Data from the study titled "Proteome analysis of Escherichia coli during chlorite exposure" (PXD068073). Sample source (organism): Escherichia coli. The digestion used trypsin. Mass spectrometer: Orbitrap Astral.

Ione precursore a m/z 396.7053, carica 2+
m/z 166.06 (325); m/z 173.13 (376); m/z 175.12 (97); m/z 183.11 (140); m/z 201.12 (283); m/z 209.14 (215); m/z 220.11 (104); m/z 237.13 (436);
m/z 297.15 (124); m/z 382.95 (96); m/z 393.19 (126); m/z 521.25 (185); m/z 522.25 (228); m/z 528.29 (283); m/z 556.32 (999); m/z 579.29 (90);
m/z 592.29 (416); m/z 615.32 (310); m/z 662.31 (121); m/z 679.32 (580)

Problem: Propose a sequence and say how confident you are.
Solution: LSAQM[Oxidation]AR, probability 99%

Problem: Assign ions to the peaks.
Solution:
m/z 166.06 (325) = unknown; m/z 173.13 (376) = a2; m/z 175.12 (97) = y1; m/z 183.11 (140) = b2-H2O; m/z 201.12 (283) = b2; m/z 209.14 (215) = unknown; m/z 220.11 (104) = unknown; m/z 237.13 (436) = unknown;
m/z 297.15 (124) = unknown; m/z 382.95 (96) = unknown; m/z 393.19 (126) = y3; m/z 521.25 (185) = y4; m/z 522.25 (228) = unknown; m/z 528.29 (283) = y5-CH4SO; m/z 556.32 (999) = unknown; m/z 579.29 (90) = unknown;
m/z 592.29 (416) = y5; m/z 615.32 (310) = y6-CH4SO; m/z 662.31 (121) = unknown; m/z 679.32 (580) = y6

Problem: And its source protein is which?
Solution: cAMP-activated global transcriptional regulator CRP (crp, P0ACK0), residues 117 to 123.

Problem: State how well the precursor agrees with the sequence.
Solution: Error in ppm: +0.1 (calculated m/z 396.7053).

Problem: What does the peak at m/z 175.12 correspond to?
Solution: The signal at m/z 175.12 corresponds to y1, namely the last residue (R), charge 1+.

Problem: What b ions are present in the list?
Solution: b2.